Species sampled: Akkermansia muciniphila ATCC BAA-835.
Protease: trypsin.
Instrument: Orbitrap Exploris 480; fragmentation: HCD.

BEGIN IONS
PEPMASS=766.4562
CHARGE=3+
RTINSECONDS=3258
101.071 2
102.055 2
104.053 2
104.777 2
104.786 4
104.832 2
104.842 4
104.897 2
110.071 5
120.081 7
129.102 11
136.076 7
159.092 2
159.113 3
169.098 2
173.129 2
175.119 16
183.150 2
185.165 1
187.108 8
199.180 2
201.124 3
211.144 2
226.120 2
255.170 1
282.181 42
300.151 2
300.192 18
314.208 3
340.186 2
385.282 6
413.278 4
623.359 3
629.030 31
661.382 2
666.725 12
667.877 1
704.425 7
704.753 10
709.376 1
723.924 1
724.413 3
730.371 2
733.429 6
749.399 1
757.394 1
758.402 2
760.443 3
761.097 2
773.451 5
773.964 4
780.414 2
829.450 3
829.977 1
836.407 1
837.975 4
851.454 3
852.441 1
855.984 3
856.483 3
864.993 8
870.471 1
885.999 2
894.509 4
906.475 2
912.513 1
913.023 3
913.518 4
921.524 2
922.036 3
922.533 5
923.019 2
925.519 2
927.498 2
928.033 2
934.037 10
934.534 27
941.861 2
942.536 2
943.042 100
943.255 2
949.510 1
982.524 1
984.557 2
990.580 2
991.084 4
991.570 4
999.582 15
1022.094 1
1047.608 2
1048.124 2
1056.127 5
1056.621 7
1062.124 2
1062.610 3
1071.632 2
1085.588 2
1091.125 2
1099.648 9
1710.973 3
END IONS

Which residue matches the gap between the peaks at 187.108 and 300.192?
They sit 113.084 apart, and that matches leucine or isoleucine (L/I) (residue mass 113.084).

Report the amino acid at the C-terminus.
That is arginine (R).

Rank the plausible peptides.
VSILPLEVIVRNIAAGSFSRR
Chance of being right: 99%
Competing matches: none

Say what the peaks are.
175.119 y1+, 709.376 y6+, 780.414 y7+, 851.454 y8+, 723.924 y13++, 773.451 y14++, 837.975 y15++, 894.509 y16++, 943.042 y17++, 999.582 y18++, 666.725 y18+++, 1056.127 y19++, 704.425 y19+++, 1099.648 y20++, 733.429 y20+++, 187.108 b2+, 300.192 b3+, 413.278 b4+, 1062.124 b20++, 829.450 y15-NH3++, 885.999 y16-NH3++, 934.037 y17-H2O++, 934.534 y17-NH3++, 990.580 y18-H2O++, 991.084 y18-NH3++, 1047.608 y19-NH3++, 1091.125 y20-NH3++, 169.098 b2-H2O+, 282.181 b3-H2O+, 159.113 a2+, 385.282 a4+, 760.443 prec-H2O+++, 173.129 internal SI-CO, 183.150 internal LP-CO, 201.124 internal SI, 211.144 internal LP, 314.208 internal SIL, 340.186 internal PLE, 102.055 imm E, 120.081 imm F, 704.753 y19+++ isotope, 1056.621 y19++ isotope